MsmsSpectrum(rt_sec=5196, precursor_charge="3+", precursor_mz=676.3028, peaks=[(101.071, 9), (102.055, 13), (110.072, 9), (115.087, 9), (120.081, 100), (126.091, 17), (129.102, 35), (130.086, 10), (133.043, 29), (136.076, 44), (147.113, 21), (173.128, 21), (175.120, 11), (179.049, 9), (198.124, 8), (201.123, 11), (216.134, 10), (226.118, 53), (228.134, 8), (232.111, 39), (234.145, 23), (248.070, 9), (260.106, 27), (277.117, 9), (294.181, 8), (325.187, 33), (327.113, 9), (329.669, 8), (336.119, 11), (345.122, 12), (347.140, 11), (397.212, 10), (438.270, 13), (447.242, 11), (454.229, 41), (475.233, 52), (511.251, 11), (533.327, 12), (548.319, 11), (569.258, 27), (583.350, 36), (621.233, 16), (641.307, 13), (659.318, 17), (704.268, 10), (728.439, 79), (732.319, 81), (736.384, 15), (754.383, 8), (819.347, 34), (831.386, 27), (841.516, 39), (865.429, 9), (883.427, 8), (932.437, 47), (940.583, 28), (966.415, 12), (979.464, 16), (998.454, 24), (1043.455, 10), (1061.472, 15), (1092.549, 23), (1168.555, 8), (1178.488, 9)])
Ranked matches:
- KSC[Carbamidomethyl]VPSC[Carbamidomethyl]FETVYDGYSK (almost certain, 99%)
Modifications: carbamidomethylation on C3 and carbamidomethylation on C7 | Molecular formula: C88H131N21O30S2 | Monoisotopic mass: 2025.8812 Da | Precursor error: +2.6 ppm | Backbone bonds with an ion: 13 of 16 | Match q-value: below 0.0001 | Species: Mus musculus | Neutral mass: 2025.887 Da
Peak assignments:
102.055  immonium E
120.081  immonium F
129.102  y1-H2O
130.086  y1-NH3
133.043  immonium C(cam)
136.076  immonium Y
147.113  y1
173.128  int(TV-CO)
198.124  b2-H2O
201.123  int(TV)
216.134  b2
232.111  int(C[Carbamidomethyl]V-CO)
234.145  y2
248.070  int(SC[Carbamidomethyl])
260.106  int(C[Carbamidomethyl]V)
277.117  int(FE)
327.113  int(PSC[Carbamidomethyl]-H2O)
336.119  int(YDG)
345.122  int(PSC[Carbamidomethyl])
347.140  int(SC[Carbamidomethyl]V)
397.212  y3
447.242  a4
454.229  y4
475.233  b4
569.258  y5
621.233  int(PSC[Carbamidomethyl]FE)
641.307  b6-H2O
659.318  b6
732.319  y6
819.347  b7
831.386  y7
932.437  y8
966.415  b8
1061.472  y9
1178.488  b10-H2O

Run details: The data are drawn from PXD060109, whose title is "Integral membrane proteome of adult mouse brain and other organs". Organism: Mus musculus. Experimental condition: genotype: wild type; material: forebrain; extract: integral membrane fraction (carbonate-extracted); time: adult. Protein digestion was performed with trypsin.